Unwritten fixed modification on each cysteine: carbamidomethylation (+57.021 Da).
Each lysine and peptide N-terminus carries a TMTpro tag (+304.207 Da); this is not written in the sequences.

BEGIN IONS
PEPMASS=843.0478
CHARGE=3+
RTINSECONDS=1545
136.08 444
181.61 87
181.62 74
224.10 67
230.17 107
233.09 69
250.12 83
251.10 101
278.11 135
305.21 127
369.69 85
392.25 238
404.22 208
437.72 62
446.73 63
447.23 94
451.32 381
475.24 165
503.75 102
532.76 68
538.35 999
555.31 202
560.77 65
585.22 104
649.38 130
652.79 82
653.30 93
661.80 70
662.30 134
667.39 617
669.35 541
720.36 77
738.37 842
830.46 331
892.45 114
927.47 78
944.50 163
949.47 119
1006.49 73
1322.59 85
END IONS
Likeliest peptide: TMNPGGSGGARCS(ph)LS(ph)AEVRR (0.55)
Interpreted peaks:
305.21	intact tag
949.47	b7
892.45	y7-18
1006.49	b8
446.73	y7-18(2+)

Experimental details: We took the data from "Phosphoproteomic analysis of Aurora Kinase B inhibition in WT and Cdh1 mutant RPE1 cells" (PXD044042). Organism: Homo sapiens. The sample was digested using trypsin. Instrument: Orbitrap Eclipse, HCD.